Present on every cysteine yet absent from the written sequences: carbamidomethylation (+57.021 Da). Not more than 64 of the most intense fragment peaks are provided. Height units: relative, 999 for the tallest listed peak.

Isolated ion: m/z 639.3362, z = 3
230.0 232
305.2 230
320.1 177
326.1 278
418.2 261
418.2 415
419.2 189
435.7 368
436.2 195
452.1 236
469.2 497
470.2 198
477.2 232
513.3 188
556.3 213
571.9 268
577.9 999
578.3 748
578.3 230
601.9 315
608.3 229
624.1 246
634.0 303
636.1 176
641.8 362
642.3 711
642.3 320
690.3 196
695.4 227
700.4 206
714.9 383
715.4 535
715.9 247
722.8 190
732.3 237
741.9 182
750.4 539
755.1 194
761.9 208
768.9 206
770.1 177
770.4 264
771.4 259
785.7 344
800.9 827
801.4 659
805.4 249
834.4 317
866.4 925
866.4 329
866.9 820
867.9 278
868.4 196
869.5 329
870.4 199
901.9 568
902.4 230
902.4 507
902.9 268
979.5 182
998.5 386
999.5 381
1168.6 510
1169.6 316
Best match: LAMTAM[+15.9949]LGLEVQSHITGK
Estimated probability: 50%
Not ruled out: LAMTAM[+15.9949]LGLEVQSHLTGK - 50%
What each peak is (best match):
305.2 → y3
418.2 → y4
477.2 → y13+++
556.3 → y10++
577.9 → y16+++
601.9 → y17+++
641.8 → y12++
642.3 → y6
715.4 → y13++
770.4 → y7
800.9 → y15++
805.4 → b8
866.4 → y16++
869.5 → y8
870.4 → y8 isotope
901.9 → y17++
998.5 → y9
1168.6 → y11
1169.6 → y11 isotope

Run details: Taxonomy: Euglena gracilis. Recorded for this sample: strain: NIES-48; material: cells; treatment: aerobic; medium: nitrogen-free modified Cramer-Myers medium pH 3.5; extract: K-epsilon-GG ubiquitin remnant peptide enrichment; method: timsTOF HT, 60 min gradient, DDA. The proteins had been digested by trypsin. Fragment m/z values are accurate only to about 0.5.